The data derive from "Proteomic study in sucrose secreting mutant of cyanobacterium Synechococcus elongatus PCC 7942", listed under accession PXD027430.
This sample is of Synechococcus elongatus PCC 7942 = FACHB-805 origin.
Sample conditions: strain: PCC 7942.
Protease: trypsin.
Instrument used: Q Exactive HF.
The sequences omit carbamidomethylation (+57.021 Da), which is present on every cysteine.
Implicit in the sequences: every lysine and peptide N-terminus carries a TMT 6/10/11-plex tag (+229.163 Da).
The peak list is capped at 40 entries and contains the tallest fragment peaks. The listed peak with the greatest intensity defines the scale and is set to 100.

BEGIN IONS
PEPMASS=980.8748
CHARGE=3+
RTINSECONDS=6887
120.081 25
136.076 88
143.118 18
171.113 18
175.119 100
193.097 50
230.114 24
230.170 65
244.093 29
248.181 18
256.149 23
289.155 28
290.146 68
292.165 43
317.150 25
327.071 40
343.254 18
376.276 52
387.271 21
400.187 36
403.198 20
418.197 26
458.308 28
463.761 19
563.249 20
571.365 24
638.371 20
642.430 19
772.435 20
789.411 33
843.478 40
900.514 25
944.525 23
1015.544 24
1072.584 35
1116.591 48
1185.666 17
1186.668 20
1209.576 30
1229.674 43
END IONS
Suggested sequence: LLDNSATQLGLDQLITDEEALALVR
Probability correct: 99%
Competing matches: -
PTMs: only the fixed ones; Calculated mass: 2939.6018 Da; Precursor mass error: +0.3 ppm; Backbone bonds with an ion: 15 of 24
Ion assignments: y1 at 175.119 | cleaved tag at 230.170 | y10 at 1116.591 | y11 at 1229.674 | b6 at 843.478 | b8 at 1072.584 | y4 at 458.308 | y8 at 900.514 | b3 at 571.365 | y9 at 1015.544 | b7 at 944.525 | y3 at 387.271 | b9 iso1 at 1186.668 | b5 at 772.435 | y6 at 642.430 | b1 at 343.254 | b9 at 1185.666